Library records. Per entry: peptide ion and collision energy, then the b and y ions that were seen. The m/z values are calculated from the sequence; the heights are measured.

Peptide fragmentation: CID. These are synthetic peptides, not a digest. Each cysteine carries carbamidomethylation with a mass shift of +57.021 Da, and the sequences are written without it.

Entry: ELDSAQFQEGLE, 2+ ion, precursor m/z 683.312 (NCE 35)
243.134 1 b2
261.145 2 y2
318.166 6 y3
358.161 2 b3
447.209 13 y4
516.230 6 b5
575.267 21 y5
644.289 100 b6
722.336 43 y6
791.357 21 b7
850.394 19 y7
919.416 16 b8
921.431 5 y8
1008.463 7 y9
1048.458 20 b9
1105.480 13 b10
1218.564 25 b11
1236.574 2 y11

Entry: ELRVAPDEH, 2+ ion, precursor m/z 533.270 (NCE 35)
156.077 10 y1
249.103 31 y4^2
249.655 3 b4^2
285.119 28 y2
399.235 4 b3
400.146 2 y3
412.206 1 y7^2
468.749 49 y8^2
497.199 19 y4
498.303 7 b4
568.236 4 y5
569.341 22 b5
666.393 2 b6
667.305 3 y6
781.420 100 b7
910.463 47 b8

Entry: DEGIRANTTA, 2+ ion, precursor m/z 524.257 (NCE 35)
191.103 12 y2
245.077 18 b2
292.150 6 y3
302.098 13 b3
373.711 2 y7^2
378.685 4 b7^2
402.222 6 y8^2
406.193 12 y4
415.182 27 b4
429.209 6 b8^2
477.230 6 y5
479.733 100 b9^2
571.283 14 b5
633.331 47 y6
642.321 9 b6
746.416 3 y7
756.363 19 b7
803.437 37 y8
857.411 38 b8
958.459 2 b9

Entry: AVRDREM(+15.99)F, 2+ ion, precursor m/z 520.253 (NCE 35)
364.196 33 b6^2
435.200 50 y6^2
437.714 100 b7^2
442.241 83 b4
598.342 33 b5
869.393 17 y6

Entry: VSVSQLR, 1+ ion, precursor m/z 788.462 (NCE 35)
286.176 16 b3
288.203 35 y2
373.208 33 b4
416.262 70 y3
501.267 91 b5
503.294 100 y4
602.362 86 y5
614.351 84 b6
689.394 28 y6

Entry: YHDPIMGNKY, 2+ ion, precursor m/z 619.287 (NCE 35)
182.081 1 y1
301.130 76 b2
310.176 5 y2
416.156 68 b3
424.219 2 y3
464.703 3 b8^2
481.241 11 y4
513.209 3 b4
528.750 14 b9^2
537.755 39 y9^2
612.281 12 y5
626.293 11 b5
725.365 2 y6
757.334 28 b6
814.355 5 b7
822.418 100 y7
928.398 18 b8
937.445 74 y8
1056.493 5 b9

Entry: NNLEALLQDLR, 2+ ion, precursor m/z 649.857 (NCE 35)
229.093 23 b2
288.203 44 y2
342.177 47 b3
403.230 48 y3
471.220 33 b4
479.272 1 y8^2
531.289 99 y4
535.814 5 y9^2
542.257 23 b5
592.835 8 y10^2
644.373 65 y5
655.341 6 b6
757.457 58 y6
768.425 42 b7
828.494 96 y7
896.484 26 b8
957.536 100 y8
1011.511 16 b9
1070.620 37 y9
1124.595 16 b10

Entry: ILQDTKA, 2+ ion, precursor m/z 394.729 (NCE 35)
218.150 1 y2
227.175 43 b2
281.645 5 y5^2
319.198 16 y3
338.187 3 y6^2
350.205 18 b6^2
355.234 9 b3
434.225 14 y4
470.261 11 b4
562.283 100 y5
571.309 4 b5
675.367 10 y6
699.404 4 b6

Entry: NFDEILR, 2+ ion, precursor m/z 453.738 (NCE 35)
175.119 8 y1
262.119 30 b2
288.203 10 y2
377.146 3 b3
396.716 10 y6^2
401.287 9 y3
506.188 4 b4
530.330 12 y4
619.272 3 b5
645.357 100 y5
732.356 2 b6
792.425 2 y6

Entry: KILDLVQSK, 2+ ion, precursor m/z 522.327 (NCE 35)
234.145 6 y2
242.186 6 b2
345.195 5 y6^2
355.270 4 b3
362.203 6 y3
461.272 11 y4
470.297 19 b4
574.356 33 y5
583.381 5 b5
682.450 8 b6
689.383 28 y6
802.467 100 y7
810.508 8 b7
897.540 5 b8
915.551 64 y8

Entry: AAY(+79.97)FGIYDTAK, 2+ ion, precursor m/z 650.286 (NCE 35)
218.150 1 y2
319.198 8 y3
386.111 69 b3
434.225 22 y4
533.180 37 b4
579.249 18 y9^2
590.201 19 b5
597.288 93 y5
614.768 24 y10^2
703.285 41 b6
710.372 22 y6
767.393 98 y7
866.348 12 b7
914.462 100 y8
981.375 8 b8
1082.423 3 b9
1153.460 3 b10
1157.491 59 y9

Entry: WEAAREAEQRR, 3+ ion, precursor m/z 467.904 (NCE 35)
175.119 21 y1
230.143 100 y3^2
294.664 2 y4^2
316.129 8 b2
330.183 64 y5^2
331.220 5 y2
372.177 2 b6^2
387.166 5 b3
394.704 5 y6^2
407.696 1 b7^2
458.203 18 b4
459.279 43 y3
472.755 2 y7^2
508.273 8 y8^2
536.246 6 b9^2
543.792 85 y9^2
588.321 77 y4
608.313 77 y10^2
614.305 31 b5
659.358 1 y5
743.347 19 b6
943.427 26 b8
944.502 14 y7